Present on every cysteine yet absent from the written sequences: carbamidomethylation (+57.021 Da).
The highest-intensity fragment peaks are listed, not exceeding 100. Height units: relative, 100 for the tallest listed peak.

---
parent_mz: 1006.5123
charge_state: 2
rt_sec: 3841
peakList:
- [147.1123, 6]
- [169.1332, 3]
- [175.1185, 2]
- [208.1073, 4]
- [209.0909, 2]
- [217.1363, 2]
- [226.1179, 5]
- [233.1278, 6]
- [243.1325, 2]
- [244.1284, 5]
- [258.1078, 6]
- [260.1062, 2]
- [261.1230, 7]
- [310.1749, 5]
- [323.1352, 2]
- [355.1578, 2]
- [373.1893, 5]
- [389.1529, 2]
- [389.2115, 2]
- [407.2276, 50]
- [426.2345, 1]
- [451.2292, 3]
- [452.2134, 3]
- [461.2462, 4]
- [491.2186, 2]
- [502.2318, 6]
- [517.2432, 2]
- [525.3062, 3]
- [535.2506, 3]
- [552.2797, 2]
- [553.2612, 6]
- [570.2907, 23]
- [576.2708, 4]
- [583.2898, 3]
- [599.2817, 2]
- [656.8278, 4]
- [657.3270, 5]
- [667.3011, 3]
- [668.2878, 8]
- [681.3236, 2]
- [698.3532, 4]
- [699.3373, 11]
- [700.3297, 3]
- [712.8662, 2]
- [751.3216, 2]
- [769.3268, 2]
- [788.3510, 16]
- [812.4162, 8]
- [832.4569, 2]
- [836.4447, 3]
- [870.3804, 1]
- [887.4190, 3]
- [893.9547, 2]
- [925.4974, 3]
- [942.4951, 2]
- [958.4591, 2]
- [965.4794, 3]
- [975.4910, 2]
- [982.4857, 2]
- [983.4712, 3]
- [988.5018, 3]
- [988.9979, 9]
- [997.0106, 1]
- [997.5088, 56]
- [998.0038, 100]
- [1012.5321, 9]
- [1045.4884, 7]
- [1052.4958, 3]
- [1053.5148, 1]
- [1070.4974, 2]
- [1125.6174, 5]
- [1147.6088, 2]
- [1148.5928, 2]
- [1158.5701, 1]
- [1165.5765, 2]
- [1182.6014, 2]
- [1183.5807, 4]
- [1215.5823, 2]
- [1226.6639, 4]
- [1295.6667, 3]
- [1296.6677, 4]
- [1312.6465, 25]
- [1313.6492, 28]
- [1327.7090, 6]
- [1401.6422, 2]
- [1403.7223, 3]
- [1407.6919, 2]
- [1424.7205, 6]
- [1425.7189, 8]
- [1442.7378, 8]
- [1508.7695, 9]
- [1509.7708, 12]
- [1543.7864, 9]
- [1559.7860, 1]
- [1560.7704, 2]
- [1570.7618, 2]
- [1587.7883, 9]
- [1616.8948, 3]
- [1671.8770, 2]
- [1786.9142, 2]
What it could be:
1. QPDKTDTTLSIIEYPYK, 99%
PTMs: none | Precursor mass error: -2.5 ppm | Share of listed intensity explained: 64% | Cleavages seen: 15 of 16 | Residues the ladder does not order: Q1-P2
Fragment annotation:
mz,ion
147.1123,y(1)
208.1073,b(2)-18
209.0909,b(2)-17
226.1179,b(2)
233.1278,int YP-28
243.1325,int IE
244.1284,int DK
261.1230,int YP
310.1749,y(2)
323.1352,b(3)-18
407.2276,y(3)
451.2292,b(4)-18
452.2134,b(4)-17
552.2797,b(5)-18
553.2612,b(5)-17
570.2907,b(5)
667.3011,b(6)-18
668.2878,b(6)-17
681.3236,y(5)-18
699.3373,y(5)
712.8662,b(13)-18^2
769.3268,b(7)-17
812.4162,y(6)
836.4447,y(14)^2
870.3804,b(8)-17
893.9547,y(15)^2
925.4974,y(7)
982.4857,b(9)-18
983.4712,b(9)-17
997.5088,precursor-18^2
998.0038,precursor-17^2
1012.5321,y(8)
1070.4974,b(10)-17
1125.6174,y(9)
1182.6014,b(11)-18
1183.5807,b(11)-17
1226.6639,y(10)
1296.6677,b(12)-17
1327.7090,y(11)
1424.7205,b(13)-18
1425.7189,b(13)-17
1442.7378,b(13)
1543.7864,y(13)
1587.7883,b(14)-18
1671.8770,y(14)
1786.9142,y(15)

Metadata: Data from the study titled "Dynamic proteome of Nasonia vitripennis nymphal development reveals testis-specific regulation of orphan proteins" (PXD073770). organism=Nasonia vitripennis. Proteins were proteolysed with trypsin. Tandem mass spectra were obtained on Q Exactive HF.